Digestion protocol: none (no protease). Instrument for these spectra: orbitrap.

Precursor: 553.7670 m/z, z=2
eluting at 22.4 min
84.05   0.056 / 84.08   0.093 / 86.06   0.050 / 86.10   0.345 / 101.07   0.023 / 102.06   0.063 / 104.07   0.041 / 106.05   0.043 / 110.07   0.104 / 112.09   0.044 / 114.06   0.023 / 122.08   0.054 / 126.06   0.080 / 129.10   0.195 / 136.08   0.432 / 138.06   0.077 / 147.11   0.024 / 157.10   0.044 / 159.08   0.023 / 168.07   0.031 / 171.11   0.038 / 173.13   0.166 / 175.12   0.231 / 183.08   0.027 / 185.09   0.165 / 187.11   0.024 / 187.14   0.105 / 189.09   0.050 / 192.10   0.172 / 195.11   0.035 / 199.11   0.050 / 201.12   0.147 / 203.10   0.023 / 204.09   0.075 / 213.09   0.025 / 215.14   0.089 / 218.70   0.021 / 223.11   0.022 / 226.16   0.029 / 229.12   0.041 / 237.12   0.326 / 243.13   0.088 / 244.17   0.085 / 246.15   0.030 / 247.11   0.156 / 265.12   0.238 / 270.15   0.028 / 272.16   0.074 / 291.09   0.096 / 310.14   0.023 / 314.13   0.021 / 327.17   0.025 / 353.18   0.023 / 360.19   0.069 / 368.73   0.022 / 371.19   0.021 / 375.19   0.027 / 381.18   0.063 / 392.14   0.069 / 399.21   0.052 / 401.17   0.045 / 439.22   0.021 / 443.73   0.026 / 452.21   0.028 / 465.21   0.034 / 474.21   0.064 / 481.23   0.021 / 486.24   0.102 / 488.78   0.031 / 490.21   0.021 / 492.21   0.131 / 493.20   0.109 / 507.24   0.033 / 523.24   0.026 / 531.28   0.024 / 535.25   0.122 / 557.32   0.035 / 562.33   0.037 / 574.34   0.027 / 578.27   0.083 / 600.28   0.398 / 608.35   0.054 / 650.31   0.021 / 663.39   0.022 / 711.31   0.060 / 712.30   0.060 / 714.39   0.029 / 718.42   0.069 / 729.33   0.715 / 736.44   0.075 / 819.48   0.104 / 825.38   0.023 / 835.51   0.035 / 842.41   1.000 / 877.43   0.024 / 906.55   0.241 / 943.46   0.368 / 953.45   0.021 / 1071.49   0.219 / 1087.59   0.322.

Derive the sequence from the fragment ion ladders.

Precursor m/z = 553.7670, charge = 2+, neutral mass = 1105.519 Da.

y ladder, starting at 19.018 for water plus a proton, read from the C-terminus:
y1 175.12: +156.10 = R
y3 399.21: +224.09 = a gap that fits H + S (order open)
y4 486.24: +87.03 = S
y5 600.28: +114.04 = N
y6 729.33: +129.05 = E
y7 842.41: +113.08 = L/I
y8 943.46: +101.05 = T
From the end of the y ladder to the whole peptide (MH+): 163.07 = Y

b ladder as read from the N-terminus, with a proton (1.007) as the base:
b2 265.12: +264.11 = a gap that fits T + Y (order open)
b4 507.24: +242.12 = a gap that fits E + L/I, or K + N, or N + Q (order open)

From these steps alone: YTLENS<gap 224.09>R. Leu and Ile weigh the same, so both are written L.

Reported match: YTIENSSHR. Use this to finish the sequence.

224.09 Da is SH, whose residues add up to 224.091.
Its calculated mass is 1105.515 Da, and the precursor gives 1105.519.

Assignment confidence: 0.99
Matched peaks:
84.05  E-H2O immonium
86.10  L/I immonium
102.06  E immonium
110.07  H immonium
112.09  R-NH3 immonium
136.08  Y immonium
175.12  y1
187.14  int TI-CO
215.14  int TI
237.12  a2
243.13  int IE
247.11  b2-H2O
265.12  b2
360.19  b3-H2O
399.21  y3
486.24  y4
507.24  b4
600.28  y5
711.31  y6-H2O
712.30  y6-NH3
729.33  y6
825.38  y7-NH3
842.41  y7
943.46  y8